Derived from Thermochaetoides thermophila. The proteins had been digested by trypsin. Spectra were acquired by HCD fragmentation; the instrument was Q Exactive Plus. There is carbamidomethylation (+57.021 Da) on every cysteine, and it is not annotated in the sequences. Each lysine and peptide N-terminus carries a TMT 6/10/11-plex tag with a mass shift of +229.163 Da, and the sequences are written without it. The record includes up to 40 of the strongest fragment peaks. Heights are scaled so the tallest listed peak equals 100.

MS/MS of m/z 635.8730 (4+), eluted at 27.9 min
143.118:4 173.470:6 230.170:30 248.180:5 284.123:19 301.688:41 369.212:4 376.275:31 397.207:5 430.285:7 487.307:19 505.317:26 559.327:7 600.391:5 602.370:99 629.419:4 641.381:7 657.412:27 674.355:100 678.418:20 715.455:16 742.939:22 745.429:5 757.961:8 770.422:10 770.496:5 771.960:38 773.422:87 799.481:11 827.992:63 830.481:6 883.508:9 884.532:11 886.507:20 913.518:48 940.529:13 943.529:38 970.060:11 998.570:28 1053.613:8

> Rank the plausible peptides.
- TVEDVLGLEKPADLPEK 0.99

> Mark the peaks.
674.355 b4; 602.370 y3; 773.422 b5; 827.992 y11++; 913.518 b13++; 301.688 y3++; 943.529 b7; 771.960 b10++; 376.275 y1; 230.170 intact tag; 998.570 y7; 657.412 int(GLEK); 505.317 y2; 742.939 y9++; 678.418 y8++; 886.507 b6; 284.123 int(PAD); 487.307 y2-H2O; 715.455 y4; 884.532 y12++; 970.060 b14++; 799.481 y10++; 883.508 y6-H2O; 430.285 b2; 559.327 b3; 641.381 int(KPAD); 830.481 y5; 600.391 int(LEK); 397.207 int(PADL); 745.429 a5

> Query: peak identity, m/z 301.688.
The ion y3++ gives the peak at m/z 301.688; it corresponds to the last 3 residues (PEK), charge 2+.

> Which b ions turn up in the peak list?
b2, b3, b4, b5, b6, b7, b10, b13 and b14.

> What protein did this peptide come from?
Transmembrane protein (CTHT_0012080, G0S123, Chaetomium thermophilum), residues 177 to 193.